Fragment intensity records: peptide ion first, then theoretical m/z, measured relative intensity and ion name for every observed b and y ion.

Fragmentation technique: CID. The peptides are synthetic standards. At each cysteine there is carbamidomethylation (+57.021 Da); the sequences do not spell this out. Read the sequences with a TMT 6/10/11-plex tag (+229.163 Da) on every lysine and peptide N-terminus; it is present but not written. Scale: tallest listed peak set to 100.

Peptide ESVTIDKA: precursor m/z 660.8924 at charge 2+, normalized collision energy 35
359.213|15 = b1;
446.245|13 = b2;
447.313|100 = y2;
545.313|17 = b3;
562.340|12 = y3;
616.369|28 = b7++;
646.361|14 = b4;
675.424|7 = y4;
759.445|9 = b5;
776.472|23 = y5;
874.472|89 = b6;
875.540|45 = y6;
962.572|21 = y7

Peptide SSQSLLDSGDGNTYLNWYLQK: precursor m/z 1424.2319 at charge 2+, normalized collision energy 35
504.334|11 = y2;
532.293|8 = b3;
617.418|15 = y3;
619.325|14 = b4;
732.409|23 = b5;
780.482|20 = y4;
845.493|22 = b6;
944.476|2 = y14++;
960.520|100 = b7;
966.561|19 = y5;
1047.552|10 = b8;
1080.604|26 = y6;
1104.573|4 = b9;
1115.073|1 = y17++;
1158.589|2 = y18++;
1193.688|18 = y7;
1219.600|85 = b10;
1222.618|2 = y19++;
1276.622|4 = b11;
1356.751|14 = y8;
1390.665|9 = b12;
1457.799|9 = y9;
1491.712|5 = b13;
1571.842|3 = y10;
1628.863|72 = y11;
1654.776|8 = b14;
1743.890|5 = y12;
1767.860|12 = b15;
1800.912|9 = y13;
1881.903|10 = b16;
1887.944|47 = y14

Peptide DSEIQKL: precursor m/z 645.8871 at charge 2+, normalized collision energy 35
345.197|34 = b1;
432.229|11 = b2;
489.360|28 = y2;
561.272|58 = b3;
580.340|100 = b6++;
617.418|31 = y3;
674.356|23 = b4;
730.502|42 = y4;
802.414|29 = b5;
859.545|15 = y5;
946.577|47 = y6

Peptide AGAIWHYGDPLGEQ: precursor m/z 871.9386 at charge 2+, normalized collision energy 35
301.207|2 = b1;
333.140|2 = y3;
358.229|2 = b2;
429.266|6 = b3;
446.225|1 = y4;
514.779|5 = b7++;
542.350|16 = b4;
543.277|43 = y5;
601.267|37 = y10++;
649.330|8 = b10++;
658.304|2 = y6;
705.872|26 = b11++;
715.326|3 = y7;
728.429|24 = b5;
734.383|20 = b12++;
798.904|100 = b13++;
1015.448|10 = y9;
1028.552|17 = b7;
1085.573|5 = b8;
1200.600|77 = b9;
1201.527|36 = y10;
1442.670|1 = y13

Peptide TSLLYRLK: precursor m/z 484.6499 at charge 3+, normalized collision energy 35
188.642|2 = y1++;
245.184|2 = y2++;
331.218|7 = b1;
376.276|100 = y1;
404.766|10 = y4++;
418.250|11 = b2;
461.308|9 = y5++;
489.360|89 = y2;
517.850|6 = y6++;
531.334|57 = b3;
538.837|17 = b7++;
561.366|20 = y7++;
644.418|98 = b4;
645.461|28 = y3;
807.481|19 = b5;
808.524|12 = y4;
921.608|2 = y5;
963.582|1 = b6;
1121.724|1 = y7

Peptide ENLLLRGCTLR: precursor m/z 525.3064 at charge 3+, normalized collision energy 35
175.119|21 = y1;
288.203|4 = y2;
359.213|9 = b1;
381.706|1 = y6++;
389.251|5 = y3;
438.248|5 = y7++;
473.256|26 = b2;
484.808|17 = b6++;
494.790|21 = y8++;
513.319|8 = b7++;
549.281|7 = y4;
551.332|7 = y9++;
586.340|61 = b3;
593.334|20 = b8++;
606.303|49 = y5;
608.353|43 = y10++;
643.858|81 = b9++;
699.424|43 = b4;
700.400|100 = b10++;
812.508|11 = b5;
1286.709|1 = b9

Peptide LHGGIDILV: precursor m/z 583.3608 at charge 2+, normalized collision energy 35
231.170|2 = y2;
343.254|4 = b1;
344.254|2 = y3;
354.224|1 = b5++;
411.737|39 = b6++;
468.279|67 = b7++;
480.313|2 = b2;
524.821|100 = b8++;
537.335|1 = b3;
707.440|2 = b5;
822.467|4 = b6;
823.467|3 = y8;
935.551|7 = b7

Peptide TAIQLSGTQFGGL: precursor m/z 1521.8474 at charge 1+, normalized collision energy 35
515.339|24 = b3;
643.398|78 = b4;
679.341|2 = y7;
756.482|82 = b5;
766.373|3 = y8;
843.514|64 = b6;
879.457|4 = y9;
900.535|24 = b7;
1001.583|59 = b8;
1007.516|6 = y10;
1120.600|1 = y11;
1129.641|100 = b9;
1191.637|3 = y12;
1276.710|83 = b10;
1333.731|57 = b11;
1390.753|59 = b12

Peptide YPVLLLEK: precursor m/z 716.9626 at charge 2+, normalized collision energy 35
366.247|2 = y4++;
376.276|14 = y1;
393.234|42 = b1;
472.323|12 = y6++;
490.286|2 = b2;
505.318|14 = y2;
520.849|2 = y7++;
589.355|8 = b3;
618.402|19 = y3;
702.439|13 = b4;
731.486|14 = y4;
815.523|12 = b5;
844.570|12 = y5;
928.607|8 = b6;
943.639|3 = y6;
1040.692|100 = y7;
1057.650|9 = b7

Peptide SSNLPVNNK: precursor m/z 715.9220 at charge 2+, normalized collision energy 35
317.202|8 = b1;
376.276|28 = y1;
400.745|4 = y5++;
404.234|4 = b2;
457.287|1 = y6++;
490.319|13 = y2;
514.309|1 = y7++;
518.277|39 = b3;
557.825|3 = y8++;
604.362|28 = y3;
631.361|79 = b4;
703.430|7 = y4;
728.414|3 = b5;
800.483|100 = y5;
827.482|12 = b6;
913.567|15 = y6;
941.525|8 = b7;
1027.610|9 = y7;
1055.568|10 = b8;
1114.642|9 = y8

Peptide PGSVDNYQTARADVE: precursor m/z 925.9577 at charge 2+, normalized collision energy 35
384.244|1 = b2;
471.276|4 = b3;
570.345|4 = b4;
589.294|1 = y5;
660.331|2 = y6;
685.372|31 = b5;
709.865|9 = b11++;
734.339|1 = y13++;
745.383|3 = b12++;
761.379|2 = y7;
799.415|6 = b6;
802.897|100 = b13++;
852.431|14 = b14++;
889.437|2 = y8;
962.478|4 = b7;
1052.501|2 = y9;
1090.537|6 = b8;
1166.544|27 = y10;
1191.584|2 = b9;
1262.621|2 = b10;
1281.571|4 = y11;
1380.639|2 = y12;
1467.671|1 = y13;
1524.693|1 = y14

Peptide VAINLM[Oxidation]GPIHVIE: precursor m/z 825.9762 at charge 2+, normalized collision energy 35
329.239|2 = b1;
400.276|3 = b2;
497.272|4 = y4;
513.360|3 = b3;
626.342|1 = y11++;
627.403|4 = b4;
646.373|100 = b10++;
695.908|76 = b11++;
707.409|3 = y6;
740.487|8 = b5;
752.450|84 = b12++;
764.430|7 = y7;
887.522|9 = b6;
911.466|2 = y8;
944.544|7 = b7;
1024.550|1 = y9;
1138.593|2 = y10;
1154.681|18 = b9;
1251.677|1 = y11;
1322.714|3 = y12

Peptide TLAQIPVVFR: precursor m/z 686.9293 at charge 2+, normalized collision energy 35
322.187|5 = y2;
331.218|28 = b1;
421.256|3 = y3;
444.302|28 = b2;
515.339|33 = b3;
520.324|2 = y4;
617.377|63 = y5;
643.398|75 = b4;
730.461|25 = y6;
756.482|100 = b5;
853.534|3 = b6;
858.520|45 = y7;
929.557|69 = y8;
952.603|28 = b7;
1042.641|59 = y9;
1051.671|22 = b8;
1198.740|16 = b9